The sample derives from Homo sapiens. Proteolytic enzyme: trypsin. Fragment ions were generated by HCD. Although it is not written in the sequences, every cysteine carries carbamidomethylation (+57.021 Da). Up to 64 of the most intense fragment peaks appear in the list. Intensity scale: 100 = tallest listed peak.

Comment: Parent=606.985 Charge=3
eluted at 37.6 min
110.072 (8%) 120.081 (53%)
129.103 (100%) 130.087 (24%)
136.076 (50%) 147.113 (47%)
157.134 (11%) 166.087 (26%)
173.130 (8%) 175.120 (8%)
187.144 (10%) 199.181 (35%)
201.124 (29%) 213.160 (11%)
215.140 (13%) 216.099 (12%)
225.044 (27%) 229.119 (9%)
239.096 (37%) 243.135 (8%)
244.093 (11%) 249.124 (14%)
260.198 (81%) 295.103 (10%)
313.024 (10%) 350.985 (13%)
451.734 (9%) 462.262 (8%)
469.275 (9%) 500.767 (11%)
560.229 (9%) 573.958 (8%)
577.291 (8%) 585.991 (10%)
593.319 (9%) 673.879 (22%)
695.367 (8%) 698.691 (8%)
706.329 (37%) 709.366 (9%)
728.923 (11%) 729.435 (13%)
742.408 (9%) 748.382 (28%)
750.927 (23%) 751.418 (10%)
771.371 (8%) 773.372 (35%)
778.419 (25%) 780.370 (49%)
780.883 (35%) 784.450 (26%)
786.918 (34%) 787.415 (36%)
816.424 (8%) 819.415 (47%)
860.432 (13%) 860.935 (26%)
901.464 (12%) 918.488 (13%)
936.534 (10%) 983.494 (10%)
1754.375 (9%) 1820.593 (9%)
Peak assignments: 129.10 [y(1)-H2O], 130.09 [y(1)-NH3], 147.11 [y(1)], 216.10 [b(4)-NH3++], 260.20 [y(2)], 462.26 [y(4)], 577.29 [y(5)], 706.33 [y(6)], 771.37 [b(14)-H2O++], 773.37 [b(7)], 780.37 [b(14)++], 819.42 [y(7)], 901.46 [b(8)], 918.49 [y(8)]
Match: STMKPVQ[Deamidated]KVLEDSDLK - 0.60 or STMKPVQKVLEDSDLK isolated at M+1 - 0.30
From protein: Endoplasmic reticulum chaperone BiP (HSPA5, P11021)
Location: 337-352
Measured neutral mass: 1817.933 Da